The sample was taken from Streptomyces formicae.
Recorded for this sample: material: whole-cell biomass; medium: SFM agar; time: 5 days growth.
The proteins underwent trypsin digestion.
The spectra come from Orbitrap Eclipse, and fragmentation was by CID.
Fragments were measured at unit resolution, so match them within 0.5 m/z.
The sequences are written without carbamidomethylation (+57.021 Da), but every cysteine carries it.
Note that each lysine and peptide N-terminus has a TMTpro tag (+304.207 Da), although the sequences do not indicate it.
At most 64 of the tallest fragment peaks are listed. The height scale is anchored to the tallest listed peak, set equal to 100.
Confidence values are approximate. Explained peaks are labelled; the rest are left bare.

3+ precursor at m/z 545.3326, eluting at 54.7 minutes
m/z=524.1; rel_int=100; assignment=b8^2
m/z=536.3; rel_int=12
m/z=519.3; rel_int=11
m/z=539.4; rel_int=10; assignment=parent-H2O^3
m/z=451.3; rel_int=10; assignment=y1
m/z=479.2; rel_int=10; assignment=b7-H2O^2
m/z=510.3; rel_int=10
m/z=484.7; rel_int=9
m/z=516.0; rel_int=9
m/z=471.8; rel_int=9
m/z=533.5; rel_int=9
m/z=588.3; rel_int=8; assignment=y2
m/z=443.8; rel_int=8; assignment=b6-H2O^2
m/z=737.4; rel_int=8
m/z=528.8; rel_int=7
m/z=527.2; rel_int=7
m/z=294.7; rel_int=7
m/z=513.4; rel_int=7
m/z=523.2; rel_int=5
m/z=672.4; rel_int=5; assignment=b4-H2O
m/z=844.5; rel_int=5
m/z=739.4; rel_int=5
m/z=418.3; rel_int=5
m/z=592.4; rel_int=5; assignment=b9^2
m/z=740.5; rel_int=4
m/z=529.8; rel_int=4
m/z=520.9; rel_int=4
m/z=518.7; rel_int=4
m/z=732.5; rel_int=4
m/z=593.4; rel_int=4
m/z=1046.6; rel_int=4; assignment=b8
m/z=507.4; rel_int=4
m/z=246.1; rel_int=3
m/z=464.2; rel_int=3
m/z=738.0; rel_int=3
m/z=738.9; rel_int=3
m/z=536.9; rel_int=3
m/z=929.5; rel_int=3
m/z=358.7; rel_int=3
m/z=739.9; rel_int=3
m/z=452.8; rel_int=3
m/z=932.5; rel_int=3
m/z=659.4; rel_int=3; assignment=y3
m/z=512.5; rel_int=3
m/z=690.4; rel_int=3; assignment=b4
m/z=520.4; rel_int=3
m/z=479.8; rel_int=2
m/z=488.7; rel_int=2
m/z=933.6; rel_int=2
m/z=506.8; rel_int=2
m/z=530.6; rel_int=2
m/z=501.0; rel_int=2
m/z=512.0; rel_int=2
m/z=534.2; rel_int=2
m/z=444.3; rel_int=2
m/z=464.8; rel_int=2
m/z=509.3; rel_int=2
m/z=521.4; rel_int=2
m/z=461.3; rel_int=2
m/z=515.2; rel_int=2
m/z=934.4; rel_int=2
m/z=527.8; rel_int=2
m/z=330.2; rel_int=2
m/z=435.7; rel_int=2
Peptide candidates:
* TVNALTAAHK (prob. 0.25)
Observed mass: 1632.976 Da